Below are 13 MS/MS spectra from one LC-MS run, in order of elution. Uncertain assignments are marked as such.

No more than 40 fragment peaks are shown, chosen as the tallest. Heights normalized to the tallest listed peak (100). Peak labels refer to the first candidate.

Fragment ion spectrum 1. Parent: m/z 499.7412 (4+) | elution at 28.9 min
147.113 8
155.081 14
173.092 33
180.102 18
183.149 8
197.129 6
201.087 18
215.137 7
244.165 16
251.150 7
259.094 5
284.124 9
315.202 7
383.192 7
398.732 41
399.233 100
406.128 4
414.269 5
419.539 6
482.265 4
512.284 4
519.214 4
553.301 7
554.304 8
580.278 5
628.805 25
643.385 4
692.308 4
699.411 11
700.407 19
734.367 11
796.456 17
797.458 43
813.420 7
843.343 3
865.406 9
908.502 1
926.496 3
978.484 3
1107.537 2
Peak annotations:
* 147.113 = y1
* 813.420 = y8
* 926.496 = y9
* 512.284 = y10++
* 251.150 = b2
* 843.343 = b8
* 908.502 = y9-H2O
Shortlist:
* HLSSTSDDEPLSSVNHAAK selected as M+1 [90%]

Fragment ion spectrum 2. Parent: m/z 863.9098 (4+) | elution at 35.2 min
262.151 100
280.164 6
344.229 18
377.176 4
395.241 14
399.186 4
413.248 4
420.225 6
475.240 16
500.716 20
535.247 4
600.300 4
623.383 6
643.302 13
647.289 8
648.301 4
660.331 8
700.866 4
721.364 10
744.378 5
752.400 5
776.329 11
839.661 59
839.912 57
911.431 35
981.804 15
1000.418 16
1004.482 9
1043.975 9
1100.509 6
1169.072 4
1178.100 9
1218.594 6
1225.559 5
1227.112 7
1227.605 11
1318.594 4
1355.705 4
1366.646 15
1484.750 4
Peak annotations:
* 475.240 = y3
* 647.289 = y5
* 776.329 = y6
* 1000.418 = y8
* 500.716 = y8++
* 1043.975 = y19++
* 1100.509 = y20++
* 1225.559 = y22++
* 1366.646 = y25++
* 911.431 = y25+++
* 344.229 = b3
* 721.364 = b6
* 1227.112 = b23++
* 413.248 = b4-H3PO4
* 623.383 = b6-H3PO4
* 1169.072 = b22-NH3++
* 1178.100 = b23-H3PO4++
* 1218.594 = b23-NH3++
* 1227.605 = b23++ 13C
Shortlist:
* KSKS[+79.9663]PIPGQSYLGTERPSSVSSVHSEGDYHR [85%]

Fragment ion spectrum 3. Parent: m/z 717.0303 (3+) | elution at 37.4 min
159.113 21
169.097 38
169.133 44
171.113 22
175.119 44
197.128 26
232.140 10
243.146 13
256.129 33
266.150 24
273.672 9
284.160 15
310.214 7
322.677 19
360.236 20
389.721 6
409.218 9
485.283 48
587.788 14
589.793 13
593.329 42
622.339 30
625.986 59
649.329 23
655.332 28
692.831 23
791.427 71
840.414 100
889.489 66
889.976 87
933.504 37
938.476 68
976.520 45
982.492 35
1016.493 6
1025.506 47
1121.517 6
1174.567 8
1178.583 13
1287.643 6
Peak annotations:
* 175.119 = y1
* 322.677 = y5++
* 840.414 = y13++
* 938.476 = y15++
* 625.986 = y15+++
* 1025.506 = y17++
* 791.427 = y13-H3PO4++
* 889.489 = y15-H3PO4++
* 976.520 = y17-H3PO4++
* 1016.493 = y17-H2O++
* 169.097 = b2-H2O
* 256.129 = b3-H2O
* 159.113 = a2
* 169.133 = internal-PV-CO
* 197.128 = internal-PV
* 266.150 = internal-SPV-H2O
* 284.160 = internal-SPV
* 310.214 = internal-PVL
Shortlist:
* VSSPVLETVQQRT[+79.9663]PSRER [70%]
* VSSPVLET[+79.9663]VQQRTPSRER [10%]
* VSSPVLETVQQRTPS[+79.9663]RER [5%]

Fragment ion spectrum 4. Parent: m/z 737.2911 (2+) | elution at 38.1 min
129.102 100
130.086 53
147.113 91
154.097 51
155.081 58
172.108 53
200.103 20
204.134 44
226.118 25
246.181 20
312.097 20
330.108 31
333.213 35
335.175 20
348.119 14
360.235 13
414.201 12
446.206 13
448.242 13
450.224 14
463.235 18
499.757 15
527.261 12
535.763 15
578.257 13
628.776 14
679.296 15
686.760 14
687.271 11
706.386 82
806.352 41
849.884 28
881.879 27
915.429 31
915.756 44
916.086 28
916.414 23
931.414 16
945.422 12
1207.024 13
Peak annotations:
* 147.113 = y1
* 204.134 = y2
* 335.175 = y3
* 463.235 = y4
* 578.257 = y5
* 806.352 = y7
* 686.760 = y12++
* 129.102 = y1-H2O
* 130.086 = y1-NH3
* 446.206 = y4-NH3
Shortlist:
* TPQS[+79.9663]SSPMDQMGK [30%]
* TPQSS[+79.9663]SPMDQMGK [30%]
* TPQSSS[+79.9663]PMDQMGK [30%]

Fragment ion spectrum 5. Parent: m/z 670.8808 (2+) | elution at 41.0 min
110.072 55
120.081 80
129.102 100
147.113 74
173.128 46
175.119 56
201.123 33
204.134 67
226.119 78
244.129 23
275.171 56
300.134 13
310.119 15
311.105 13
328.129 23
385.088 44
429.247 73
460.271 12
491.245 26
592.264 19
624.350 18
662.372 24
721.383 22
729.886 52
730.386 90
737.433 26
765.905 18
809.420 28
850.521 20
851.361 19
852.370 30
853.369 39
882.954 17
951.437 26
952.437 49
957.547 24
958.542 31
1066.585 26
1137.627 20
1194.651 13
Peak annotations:
* 147.113 = y1
* 204.134 = y2
* 275.171 = y3
* 491.245 = y5
* 958.542 = y10
* 624.350 = b6
* 737.433 = b7
* 850.521 = b8
* 1066.585 = b10
* 1137.627 = b11
* 1194.651 = b12
* 129.102 = y1-H2O
* 460.271 = b9-H2O++
* 662.372 = precursor-NH3++
Shortlist:
* REPAVALLSEAGK [75%]

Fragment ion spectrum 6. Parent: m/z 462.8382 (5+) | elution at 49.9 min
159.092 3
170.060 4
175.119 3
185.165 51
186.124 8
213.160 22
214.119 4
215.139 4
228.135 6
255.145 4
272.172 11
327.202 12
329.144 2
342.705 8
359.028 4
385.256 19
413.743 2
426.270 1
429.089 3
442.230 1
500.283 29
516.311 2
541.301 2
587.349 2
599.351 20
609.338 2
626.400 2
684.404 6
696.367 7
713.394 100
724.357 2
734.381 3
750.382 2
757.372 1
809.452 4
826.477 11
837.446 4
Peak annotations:
* 175.119 = y1
* 272.172 = y2
* 385.256 = y3
* 186.124 = b2
* 255.145 = y2-NH3
* 228.135 = y4-NH3++
Shortlist:
* KGPLEGHTESDHHKFHSLPR selected as M+1 [85%]

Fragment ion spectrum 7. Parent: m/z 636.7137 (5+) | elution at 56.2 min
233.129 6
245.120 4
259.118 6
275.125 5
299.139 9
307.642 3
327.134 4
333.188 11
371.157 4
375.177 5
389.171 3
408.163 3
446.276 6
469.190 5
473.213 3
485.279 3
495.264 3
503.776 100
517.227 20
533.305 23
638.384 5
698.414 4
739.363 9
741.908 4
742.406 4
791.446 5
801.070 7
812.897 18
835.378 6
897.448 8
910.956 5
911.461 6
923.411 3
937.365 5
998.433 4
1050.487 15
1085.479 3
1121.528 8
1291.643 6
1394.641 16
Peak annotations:
* 503.776 = y9++
* 275.125 = b2
* 389.171 = b3
* 517.227 = b4
* 259.118 = b4++
* 307.642 = b5++
* 937.365 = b8
* 469.190 = b8++
* 495.264 = y9-NH3++
* 371.157 = b3-H2O
Shortlist:
* HHNQPYCGIAPYIREFEDPRDAPPPTR selected as M+3 [60%]

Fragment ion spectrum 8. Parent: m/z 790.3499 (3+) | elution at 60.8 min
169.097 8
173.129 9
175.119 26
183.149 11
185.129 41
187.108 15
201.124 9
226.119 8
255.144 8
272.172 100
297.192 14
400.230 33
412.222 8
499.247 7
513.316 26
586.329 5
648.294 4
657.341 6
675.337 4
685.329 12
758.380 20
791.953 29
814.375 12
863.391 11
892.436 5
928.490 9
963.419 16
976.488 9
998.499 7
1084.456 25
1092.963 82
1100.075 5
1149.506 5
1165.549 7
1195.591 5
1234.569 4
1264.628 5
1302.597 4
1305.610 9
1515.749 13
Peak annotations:
* 175.119 = y1
* 272.172 = y2
* 400.230 = y3
* 513.316 = y4
* 963.419 = y16++
* 1092.963 = y19++
* 1149.506 = y20++
* 185.129 = b2
* 255.144 = y2-NH3
* 1084.456 = y19-NH3++
* 169.097 = internal-PA
* 173.129 = internal-LS-CO
* 201.124 = internal-LS
* 226.119 = internal-QP
* 297.192 = internal-PAK
* 412.222 = internal-PAKD
* 685.329 = internal-PAKDSW
Shortlist:
* ALSGDCM[+15.9949]PAKDSWE[-18.0106]TYCLQPR [10%]
* ALSGDCM[+15.9949]PAKDS[-18.0106]WETYCLQPR [10%]
* ALSGDCM[+15.9949]PAKD[-18.0106]SWETYCLQPR [10%]
* ALSGDCM[+15.9949]PAKDSWET[-18.0106]YCLQPR [5%]

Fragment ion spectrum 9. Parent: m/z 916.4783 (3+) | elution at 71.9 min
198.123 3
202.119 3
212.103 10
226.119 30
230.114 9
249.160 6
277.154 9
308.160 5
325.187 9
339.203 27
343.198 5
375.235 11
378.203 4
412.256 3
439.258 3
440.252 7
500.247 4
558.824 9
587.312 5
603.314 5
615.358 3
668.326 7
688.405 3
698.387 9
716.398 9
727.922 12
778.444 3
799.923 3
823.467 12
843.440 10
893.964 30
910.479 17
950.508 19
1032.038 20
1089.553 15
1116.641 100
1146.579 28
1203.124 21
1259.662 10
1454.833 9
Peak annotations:
* 375.235 = y3
* 587.312 = y5
* 799.923 = y13++
* 843.440 = y14++
* 893.964 = y15++
* 950.508 = y16++
* 1032.038 = y17++
* 1089.553 = y18++
* 1146.579 = y19++
* 1203.124 = y20++
* 1259.662 = y21++
* 230.114 = b2
* 343.198 = b3
* 212.103 = b2-H2O
* 325.187 = b3-H2O
* 439.258 = b4-NH3
* 668.326 = b6-NH3
* 202.119 = a2
* 910.479 = precursor-H2O+++
* 249.160 = internal-YI-CO
* 277.154 = internal-YI
* 378.203 = internal-YIT
Shortlist:
* QTILNDYITSQQMQVNLR[+14.0157]PDVTR [75%]

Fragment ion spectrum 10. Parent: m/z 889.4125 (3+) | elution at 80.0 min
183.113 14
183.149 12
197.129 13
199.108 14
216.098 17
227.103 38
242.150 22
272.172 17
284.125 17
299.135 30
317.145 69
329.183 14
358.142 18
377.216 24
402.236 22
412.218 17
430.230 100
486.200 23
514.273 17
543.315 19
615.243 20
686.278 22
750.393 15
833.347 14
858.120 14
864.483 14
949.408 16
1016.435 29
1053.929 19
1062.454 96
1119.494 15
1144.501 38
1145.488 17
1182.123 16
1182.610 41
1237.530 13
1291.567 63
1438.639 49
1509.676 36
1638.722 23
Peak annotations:
* 377.216 = y3
* 514.273 = y4
* 949.408 = y16++
* 1062.454 = y18++
* 317.145 = b3
* 430.230 = b4
* 543.315 = b5
* 1145.488 = b20++
* 1053.929 = y18-NH3++
* 299.135 = b3-H2O
* 412.218 = b4-H2O
* 1237.530 = b22-H2O++
* 402.236 = a4
* 199.108 = internal-PE-CO
* 216.098 = internal-SQ
* 227.103 = internal-PE
* 242.150 = internal-QL
* 329.183 = internal-SQL
Shortlist:
* TSQLIPEM[+15.9949]QE[-18.0106]AFFQCQVCAHTTR [30%]

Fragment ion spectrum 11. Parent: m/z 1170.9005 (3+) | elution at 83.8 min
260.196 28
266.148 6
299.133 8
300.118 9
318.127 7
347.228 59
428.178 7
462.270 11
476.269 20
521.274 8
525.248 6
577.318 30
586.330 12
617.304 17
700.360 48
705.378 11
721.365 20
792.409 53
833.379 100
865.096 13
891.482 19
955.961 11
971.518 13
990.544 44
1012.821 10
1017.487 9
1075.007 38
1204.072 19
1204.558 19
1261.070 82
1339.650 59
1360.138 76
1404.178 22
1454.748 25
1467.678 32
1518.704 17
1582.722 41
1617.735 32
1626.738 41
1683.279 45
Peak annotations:
* 260.196 = y2
* 347.228 = y3
* 476.269 = y4
* 577.318 = y5
* 705.378 = y6
* 792.409 = y7
* 891.482 = y8
* 990.544 = y9
* 1017.487 = b18++
* 1075.007 = b19++
* 1261.070 = b22++
* 1360.138 = b24++
* 1467.678 = b26++
* 1582.722 = b28++
* 1617.735 = b29-NH3++
* 300.118 = internal-TES-H2O
* 318.127 = internal-TES
Shortlist:
* RM[+15.9949]TVE[-18.0106]TDYCLLLALPCGRDQEDVVSQTESLK [10%]
* RM[+15.9949]TVETD[-18.0106]YCLLLALPCGRDQEDVVSQTESLK [10%]
* RM[+15.9949]T[-18.0106]VETDYCLLLALPCGRDQEDVVSQTESLK [5%]
* RM[+15.9949]TVET[-18.0106]DYCLLLALPCGRDQEDVVSQTESLK [5%]

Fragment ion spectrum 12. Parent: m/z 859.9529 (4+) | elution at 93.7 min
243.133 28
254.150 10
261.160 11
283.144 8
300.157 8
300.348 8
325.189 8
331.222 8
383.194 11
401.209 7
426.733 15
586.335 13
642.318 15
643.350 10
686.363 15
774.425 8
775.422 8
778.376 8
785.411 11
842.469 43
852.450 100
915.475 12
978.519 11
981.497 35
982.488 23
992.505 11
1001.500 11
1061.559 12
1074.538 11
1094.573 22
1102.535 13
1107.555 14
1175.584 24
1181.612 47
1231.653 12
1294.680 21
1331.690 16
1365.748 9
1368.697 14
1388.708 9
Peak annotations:
* 642.318 = y5
* 852.450 = y7
* 426.733 = y7++
* 981.497 = y8
* 1094.573 = y9
* 1181.612 = y10
* 1294.680 = y11
* 1365.748 = y12
* 1331.690 = y23++
* 243.133 = b2
* 300.157 = b3
* 401.209 = b4
* 774.425 = b7
* 383.194 = b4-H2O
* 643.350 = b6-H2O
* 261.160 = internal-LF
* 325.189 = internal-PVQ
* 775.422 = b7 13C
Shortlist:
* IEGTLFLPVQGKEIEETWAISLEPLAMHQR selected as M+1 [85%]
* IEGTLFLPVQ[+0.9840]GKEIEETWAISLEPLAMHQR [5%]

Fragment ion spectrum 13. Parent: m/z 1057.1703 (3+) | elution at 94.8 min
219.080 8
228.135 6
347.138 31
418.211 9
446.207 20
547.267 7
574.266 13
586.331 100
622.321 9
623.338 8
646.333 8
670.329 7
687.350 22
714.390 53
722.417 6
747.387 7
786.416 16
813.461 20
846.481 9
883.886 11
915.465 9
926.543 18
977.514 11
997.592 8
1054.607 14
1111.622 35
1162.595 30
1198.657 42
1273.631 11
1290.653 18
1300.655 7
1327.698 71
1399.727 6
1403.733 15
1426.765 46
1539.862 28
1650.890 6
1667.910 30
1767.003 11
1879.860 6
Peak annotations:
* 846.481 = y7
* 977.514 = y8
* 1162.595 = y10
* 1290.653 = y11
* 1403.733 = y12
* 547.267 = b5
* 646.333 = b6
* 747.387 = b7
* 883.886 = b17++
* 1879.860 = b18
* 1273.631 = y11-NH3
Shortlist:
* RFGADVTCGE[-18.0106]M[+15.9949]AVCTNLLQGQMSEWALLK [20%]
* RFGADVTCGEM[+15.9949]AVCT[-18.0106]NLLQGQMSEWALLK [15%]

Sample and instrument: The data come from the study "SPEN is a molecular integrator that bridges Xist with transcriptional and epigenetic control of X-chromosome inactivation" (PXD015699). The sample under study is from Mus musculus. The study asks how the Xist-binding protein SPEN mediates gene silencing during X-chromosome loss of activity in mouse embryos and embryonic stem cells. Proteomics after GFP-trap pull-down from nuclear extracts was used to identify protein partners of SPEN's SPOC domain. Nuclear extracts from 50 million cells, sonication and Benzonase digestion, overnight GFP-trap magnetic agarose immunoprecipitation, five washes. Sample conditions: material: nuclear extract; extract: GFP-trap immunoprecipitate. Protease: trypsin. Measured on Q Exactive HF-X (HCD).